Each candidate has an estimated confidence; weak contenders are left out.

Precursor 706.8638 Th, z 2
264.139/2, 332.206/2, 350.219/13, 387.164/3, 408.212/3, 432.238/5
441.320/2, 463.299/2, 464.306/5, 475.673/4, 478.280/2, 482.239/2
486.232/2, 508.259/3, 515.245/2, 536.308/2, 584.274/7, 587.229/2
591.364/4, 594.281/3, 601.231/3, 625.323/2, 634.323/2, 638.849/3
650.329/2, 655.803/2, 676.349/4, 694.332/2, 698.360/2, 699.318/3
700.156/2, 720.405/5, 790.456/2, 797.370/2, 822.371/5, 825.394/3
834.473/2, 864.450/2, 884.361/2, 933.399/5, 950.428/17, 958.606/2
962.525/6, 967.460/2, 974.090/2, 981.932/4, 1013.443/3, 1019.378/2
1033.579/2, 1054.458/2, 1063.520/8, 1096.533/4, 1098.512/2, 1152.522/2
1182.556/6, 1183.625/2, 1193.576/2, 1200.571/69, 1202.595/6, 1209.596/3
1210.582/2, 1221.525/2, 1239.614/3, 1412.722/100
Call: IVHLQETC(cam)DLGK
ID confidence: confident, 99%
Mods: carbamidomethylation on C8; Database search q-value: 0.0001; Protein match: Neurolysin, mitochondrial (NLN, Q9BYT8); Protein's organism: Homo sapiens; Measured neutral mass: 1411.713 Da
Peak labels: precursor = 1412.722; y10 = 1200.571; y8 = 950.428; b3 = 350.219; y9 = 1063.520; y10-H2O = 1182.556; b6 = 720.405; y8-NH3 = 933.399; y7 = 822.371; b5 = 591.364; b10 = 1209.596; int. VHLQ = 478.280; precursor-NH3++ = 698.360; b4 = 463.299; y11++ = 650.329; b8-H2O++ = 482.239; b3-H2O = 332.206

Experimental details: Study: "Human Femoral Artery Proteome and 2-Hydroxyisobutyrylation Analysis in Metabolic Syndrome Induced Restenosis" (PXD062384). The sample derives from Homo sapiens. Protease: trypsin. MS instrument: timsTOF Pro. Where isotope peaks gave a fragment's charge, it was converted to its singly charged m/z.